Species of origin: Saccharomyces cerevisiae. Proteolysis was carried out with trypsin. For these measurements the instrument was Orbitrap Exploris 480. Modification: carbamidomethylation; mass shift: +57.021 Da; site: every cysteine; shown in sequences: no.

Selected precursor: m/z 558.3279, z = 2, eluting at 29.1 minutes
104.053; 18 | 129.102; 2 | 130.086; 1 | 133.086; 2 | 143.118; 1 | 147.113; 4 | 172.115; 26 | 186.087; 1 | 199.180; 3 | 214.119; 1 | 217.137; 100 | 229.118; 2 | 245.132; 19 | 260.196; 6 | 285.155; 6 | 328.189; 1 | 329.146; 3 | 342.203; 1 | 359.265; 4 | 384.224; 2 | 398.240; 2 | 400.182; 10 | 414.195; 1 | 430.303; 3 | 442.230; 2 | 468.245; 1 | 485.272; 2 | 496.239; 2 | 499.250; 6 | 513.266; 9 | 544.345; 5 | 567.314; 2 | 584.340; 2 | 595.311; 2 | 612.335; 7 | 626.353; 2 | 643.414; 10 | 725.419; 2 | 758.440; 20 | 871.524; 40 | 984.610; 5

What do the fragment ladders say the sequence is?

Precursor at m/z 558.3279 and 2+, hence neutral mass 1114.641 Da.

y ladder as read from the C-terminus, with water plus a proton (19.018) as the base:
y1 147.113: +128.095 = K
y2 260.196: +113.083 = L/I
y3 359.265: +99.069 = V
y4 430.303: +71.038 = A
y5 544.345: +114.042 = N
y6 643.414: +99.069 = V
y7 758.440: +115.026 = D
y8 871.524: +113.084 = L/I
y9 984.610: +113.086 = L/I
Last y -> MH+ (whole peptide): 131.04 = M

MILDVNAVLK, calculated mass 1114.642 Da, is the peptide that was matched. Telling L from I takes more than these masses.

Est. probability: 99%
Labelled peaks:
| m/z | ion |
|---|---|
| 147.113 | y1 |
| 260.196 | y2 |
| 359.265 | y3 |
| 430.303 | y4 |
| 544.345 | y5 |
| 643.414 | y6 |
| 758.440 | y7 |
| 871.524 | y8 |
| 984.610 | y9 |
| 245.132 | b2 |
| 129.102 | y1-H2O |
| 130.086 | y1-NH3 |
| 217.137 | a2 |
| 186.087 | internal-NA |
| 214.119 | internal-VN |
| 229.118 | internal-LD |
| 285.155 | internal-VNA |
| 328.189 | internal-LDV |
| 329.146 | internal-DVN |
| 342.203 | internal-ILD |
| 384.224 | internal-VNAV |
| 398.240 | internal-NAVL |
| 400.182 | internal-DVNA |
| 442.230 | internal-LDVN |
| 104.053 | immonium M |